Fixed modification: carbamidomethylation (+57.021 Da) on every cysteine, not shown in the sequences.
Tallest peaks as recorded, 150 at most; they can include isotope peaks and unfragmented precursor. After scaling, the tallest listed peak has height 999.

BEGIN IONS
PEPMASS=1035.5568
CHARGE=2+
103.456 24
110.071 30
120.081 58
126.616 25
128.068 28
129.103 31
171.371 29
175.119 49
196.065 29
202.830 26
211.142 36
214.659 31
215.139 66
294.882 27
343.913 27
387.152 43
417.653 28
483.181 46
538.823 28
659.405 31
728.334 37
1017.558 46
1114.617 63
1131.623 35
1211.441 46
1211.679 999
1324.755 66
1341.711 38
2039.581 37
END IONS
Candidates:
1. QEAGGGFVLPPPGTDLVFLR	strong
Molecular formula: C96H148N24O27 | Mass error: +2.2 ppm | Explained intensity: 68% | Cleavages seen: 5 of 19 | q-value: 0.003 | Protein's organism: Homo sapiens | Measured neutral mass: 2069.099 Da | Stretches of unproven order: Q1-V8, P12-L19
Matched peaks:
1211.679 y11
1324.755 y12
1114.617 y10
120.081 F immonium
175.119 y1
483.181 b6-NH3
1017.558 y9
728.334 b8-H2O
211.142 int LP

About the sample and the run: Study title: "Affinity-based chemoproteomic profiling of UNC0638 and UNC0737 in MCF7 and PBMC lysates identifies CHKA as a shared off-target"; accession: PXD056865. The sample derives from Homo sapiens. Peptides were produced with trypsin as the protease. Run on Q Exactive. The peak lists were processed by MaxQuant, which moves fragments of known charge to their 1+ m/z.